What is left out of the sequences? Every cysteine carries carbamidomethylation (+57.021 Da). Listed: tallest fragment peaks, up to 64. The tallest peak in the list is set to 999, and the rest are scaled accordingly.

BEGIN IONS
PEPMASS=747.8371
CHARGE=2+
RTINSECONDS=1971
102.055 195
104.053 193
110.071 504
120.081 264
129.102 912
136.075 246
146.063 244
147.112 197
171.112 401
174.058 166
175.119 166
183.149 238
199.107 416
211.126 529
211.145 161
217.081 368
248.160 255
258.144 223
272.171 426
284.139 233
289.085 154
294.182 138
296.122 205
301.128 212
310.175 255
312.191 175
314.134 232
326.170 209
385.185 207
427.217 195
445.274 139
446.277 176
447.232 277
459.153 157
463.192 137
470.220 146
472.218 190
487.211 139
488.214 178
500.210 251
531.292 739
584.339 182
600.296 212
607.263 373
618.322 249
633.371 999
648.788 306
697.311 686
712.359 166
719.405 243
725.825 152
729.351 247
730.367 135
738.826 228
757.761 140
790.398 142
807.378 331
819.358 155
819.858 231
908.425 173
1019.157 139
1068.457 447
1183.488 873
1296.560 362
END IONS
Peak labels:
ion	m/z
y1 +K	147.11
y2 +Y	310.18
y3 +H	447.23
y4 +C	607.26
y6 +SL	807.38
y7 +T	908.43
y8 +C	1068.46
y9 +D	1183.49
y10 +L	1296.56
y10++	648.79
y11++ +P	697.31
b2 +TP	199.11
b3 +L	312.19
b4 +D	427.22
y1-H2O	129.10
b3-H2O	294.18
a2	171.11
precursor-H2O++	738.83
int PLD	326.17
H immonium	110.07
Y immonium	136.08
Interpretation: TPLDCTSLCHYK (0.99)
Modified residues: only the fixed ones | Molecular formula: C63H99N17O21S2 | Theoretical neutral mass: 1493.6643 Da | Backbone bonds with an ion: 10 of 11 | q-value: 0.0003 | Source protein: Apolipophorins-like (LOC116289154, A0A6P8H676) | Protein positions: 217-228

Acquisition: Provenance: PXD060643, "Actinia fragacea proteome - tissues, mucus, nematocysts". This one is from Actinia fragacea. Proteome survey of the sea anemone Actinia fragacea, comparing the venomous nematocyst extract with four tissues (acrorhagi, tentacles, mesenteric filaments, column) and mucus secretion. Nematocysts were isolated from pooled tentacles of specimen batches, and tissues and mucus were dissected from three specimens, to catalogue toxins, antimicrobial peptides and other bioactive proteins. Sample details: material: nematocysts; extract: SDT buffer protein extract, trypsin digest. The peptides result from digestion with trypsin. Acquisition was done on Q Exactive HF.